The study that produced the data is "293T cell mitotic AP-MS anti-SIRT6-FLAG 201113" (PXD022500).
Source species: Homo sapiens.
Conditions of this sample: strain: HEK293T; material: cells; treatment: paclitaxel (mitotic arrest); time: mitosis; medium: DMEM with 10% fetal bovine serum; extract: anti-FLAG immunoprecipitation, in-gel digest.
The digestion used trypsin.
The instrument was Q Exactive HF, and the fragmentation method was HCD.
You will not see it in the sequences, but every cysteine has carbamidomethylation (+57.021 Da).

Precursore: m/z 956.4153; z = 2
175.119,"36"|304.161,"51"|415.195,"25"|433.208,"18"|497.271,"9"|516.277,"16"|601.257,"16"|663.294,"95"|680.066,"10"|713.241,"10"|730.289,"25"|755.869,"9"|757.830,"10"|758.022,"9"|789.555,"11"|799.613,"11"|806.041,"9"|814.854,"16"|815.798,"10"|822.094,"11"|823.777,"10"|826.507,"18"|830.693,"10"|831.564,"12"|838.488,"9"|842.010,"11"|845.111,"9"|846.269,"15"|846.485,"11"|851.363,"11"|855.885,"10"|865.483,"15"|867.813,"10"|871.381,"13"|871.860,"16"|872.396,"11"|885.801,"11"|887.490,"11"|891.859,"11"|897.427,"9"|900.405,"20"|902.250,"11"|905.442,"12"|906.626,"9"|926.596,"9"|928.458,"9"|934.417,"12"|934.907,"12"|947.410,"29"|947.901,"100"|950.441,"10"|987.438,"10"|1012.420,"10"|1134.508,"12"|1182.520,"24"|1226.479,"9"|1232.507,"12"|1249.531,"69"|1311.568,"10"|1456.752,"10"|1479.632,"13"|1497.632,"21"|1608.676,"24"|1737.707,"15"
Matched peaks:
175.119: y1 +R
304.161: y2 +E
433.208: y3 +E
663.294: y5 +TE
1012.420: y8 +SFD
1182.520: y10 +GI
1311.568: y11 +E
1497.632: y13 +GE
415.195: b3 +REE
601.257: b5 +GE
900.405: b8 +EGI
987.438: b9 +S
1134.508: b10 +F
1249.531: b11 +D
1479.632: b13 +TE
1608.676: b14 +E
1737.707: b15 +E
1232.507: b11-NH3
947.410: p-H2O^2
947.901: p-NH3^2
ID: REEGEEGISFDTEEER (prob. 99%)
Modified residues: none | Molecular formula: C77H118N22O35 | Theoretical neutral mass: 1910.8130 Da | Precursor error: +1.6 ppm | Backbone bonds with an ion: 10 of 15 | Protein match: Pre-mRNA-splicing factor ATP-dependent RNA helicase PRP16 (DHX38, Q92620) | Measured neutral mass: 1910.816 Da